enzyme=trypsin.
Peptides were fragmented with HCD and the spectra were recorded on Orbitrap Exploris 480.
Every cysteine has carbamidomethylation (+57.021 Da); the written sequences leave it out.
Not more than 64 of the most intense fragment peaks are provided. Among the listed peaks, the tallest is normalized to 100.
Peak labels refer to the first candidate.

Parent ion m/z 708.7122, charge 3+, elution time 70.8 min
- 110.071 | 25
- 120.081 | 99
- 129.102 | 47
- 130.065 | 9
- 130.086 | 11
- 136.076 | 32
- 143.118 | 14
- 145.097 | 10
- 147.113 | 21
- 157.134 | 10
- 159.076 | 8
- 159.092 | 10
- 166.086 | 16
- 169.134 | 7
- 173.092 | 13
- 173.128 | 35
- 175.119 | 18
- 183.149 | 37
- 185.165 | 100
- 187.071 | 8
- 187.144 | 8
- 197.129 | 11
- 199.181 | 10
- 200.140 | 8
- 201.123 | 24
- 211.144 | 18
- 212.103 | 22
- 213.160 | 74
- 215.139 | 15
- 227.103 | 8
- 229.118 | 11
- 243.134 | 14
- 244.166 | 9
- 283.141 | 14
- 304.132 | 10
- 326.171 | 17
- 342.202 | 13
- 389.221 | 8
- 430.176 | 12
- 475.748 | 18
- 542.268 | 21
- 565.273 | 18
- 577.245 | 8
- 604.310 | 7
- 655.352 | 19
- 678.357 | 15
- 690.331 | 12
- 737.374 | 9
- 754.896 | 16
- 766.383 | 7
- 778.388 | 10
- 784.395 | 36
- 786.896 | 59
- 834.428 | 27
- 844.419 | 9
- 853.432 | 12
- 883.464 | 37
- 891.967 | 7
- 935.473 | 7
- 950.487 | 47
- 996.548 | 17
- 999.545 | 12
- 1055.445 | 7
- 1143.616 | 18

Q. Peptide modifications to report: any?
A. Yes. To report: oxidation on M9.

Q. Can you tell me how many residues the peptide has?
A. Residues: 19.

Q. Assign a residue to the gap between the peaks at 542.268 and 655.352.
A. Measured gap 113.084 versus residue mass 113.084: a match to leucine or isoleucine (L/I).

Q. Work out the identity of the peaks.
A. imm H (110.071); imm F (120.081); y1-H2O (129.102); y1-NH3 (130.086); y1 (147.113); internal LS-CO (173.128); internal PL-CO (183.149); a2 (185.165); internal LS (201.123); internal PL (211.144); internal PN (212.103); b2 (213.160); internal LE-CO (215.139); internal EP (227.103); internal VE (229.118); internal LE (243.134); internal PNA (283.141); b3 (342.202); internal PNAM[+15.9949] (430.176); y5 (542.268); internal PNAM[+15.9949]F (577.245); y6 (655.352); internal PNAM[+15.9949]FL (690.331); y14-CH4SO^2 (754.896); y7-H2O (766.383); y14-NH3^2 (778.388); y7 (784.395); y14^2 (786.896); y15-H2O^2 (834.428); y8 (883.464); y16^2 (891.967); y9 (996.548); y10 (1143.616)

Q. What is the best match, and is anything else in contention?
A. VLEPLPNAM[+15.9949]FLVELSNGHK
Match confidence: almost certain
Probably mixed in: HAGAEVICTDVGMAFPLDPPELMAHR (4+), giving y1 (175.119); b6 (565.273); b7 (678.357); y7 (853.432); y8 (950.487)